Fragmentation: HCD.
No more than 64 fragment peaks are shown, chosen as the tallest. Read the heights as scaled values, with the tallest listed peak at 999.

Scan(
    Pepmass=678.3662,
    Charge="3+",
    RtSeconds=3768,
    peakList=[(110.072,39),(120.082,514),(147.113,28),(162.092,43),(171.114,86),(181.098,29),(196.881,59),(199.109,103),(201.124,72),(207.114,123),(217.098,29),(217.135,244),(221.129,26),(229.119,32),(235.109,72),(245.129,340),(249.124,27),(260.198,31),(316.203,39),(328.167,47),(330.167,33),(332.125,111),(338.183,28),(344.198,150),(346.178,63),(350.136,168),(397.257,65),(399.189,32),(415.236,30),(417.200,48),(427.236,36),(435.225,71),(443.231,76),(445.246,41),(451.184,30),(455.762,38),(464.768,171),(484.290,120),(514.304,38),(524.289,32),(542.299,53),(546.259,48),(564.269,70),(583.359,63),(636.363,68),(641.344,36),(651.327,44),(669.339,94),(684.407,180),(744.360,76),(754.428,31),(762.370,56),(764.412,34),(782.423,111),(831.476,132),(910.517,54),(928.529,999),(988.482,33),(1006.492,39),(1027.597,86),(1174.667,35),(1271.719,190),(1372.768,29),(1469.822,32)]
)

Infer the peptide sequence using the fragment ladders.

The neutral mass is 2032.077 Da for the 3+ precursor at m/z 678.3662.

From the C-terminus, the y series, with water plus one proton (19.018) as its origin:
y1 147.113: +128.095 = K
y2 260.198: +113.085 = L/I
y3 397.257: +137.059 = H
y4 484.290: +87.033 = S
y5 583.359: +99.069 = V
y6 684.407: +101.048 = T
y7 831.476: +147.069 = F
y8 928.529: +97.053 = P
y9 1027.597: +99.068 = V
y10 1174.667: +147.070 = F
y11 1271.719: +97.052 = P
y12 1372.768: +101.049 = T
y13 1469.822: +97.054 = P
How far from the last y ion to MH+? 563.26 = a stretch that the mass alone does not identify

Reading the b ions from the N-terminus, with a proton (1.007) as the start:
b2 235.109: +234.102 = a gap that may be A + Y, or F + S, or H + P (this step gives no order)
b3 350.136: +115.027 = D
b5 564.269: +214.133 = a gap that may be L/I + T (this step gives no order)
b7 762.370: +198.101 = a gap that may be P + T (this step gives no order)
b9 1006.492: +244.122 = a gap that may be F + P, or L/I + M (this step gives no order)

Together the steps give <gap 234.102>D<gap 214.133>PTPFVPFTVSHLK, with each open stretch written as its mass. Read L as L or I.

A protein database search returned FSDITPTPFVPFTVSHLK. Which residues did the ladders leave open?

FS accounts for the 234.102 gap (calc. 234.100).
IT accounts for the 214.133 gap (calc. 214.132).
The whole peptide comes to 2032.067 Da, against 2032.077 measured.

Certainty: confident
Annotated peaks: 147.11 -> y1, 260.20 -> y2, 397.26 -> y3, 484.29 -> y4, 583.36 -> y5, 684.41 -> y6, 831.48 -> y7, 928.53 -> y8, 464.77 -> y8^2+, 1027.60 -> y9, 514.30 -> y9^2+, 1174.67 -> y10, 1271.72 -> y11, 636.36 -> y11^2+, 1372.77 -> y12, 1469.82 -> y13, 235.11 -> b2, 350.14 -> b3, 564.27 -> b5, 762.37 -> b7, 1006.49 -> b9, 910.52 -> y8-18, 455.76 -> y8-18^2+, 217.10 -> b2-18, 332.13 -> b3-18, 546.26 -> b5-18, 744.36 -> b7-18, 988.48 -> b9-18, 207.11 -> a2, 171.11 -> int TP-28, 181.10 -> int TP-18, 199.11 -> int TP, 201.12 -> int TV, 217.14 -> int PF-28, 221.13 -> int FT-28, 229.12 -> int DI, 245.13 -> int PF, 249.12 -> int FT, 328.17 -> int TPF-18, 330.17 -> int DIT, 338.18 -> int SHL, 344.20 -> int PFV, 346.18 -> int TPF, 417.20 -> int SDIT, 435.23 -> int FTVS, 443.23 -> int PTPF, 445.25 -> int TPFV, 542.30 -> int PTPFV, 669.34 -> int PFTVSH, 110.07 -> H immonium, 120.08 -> F immonium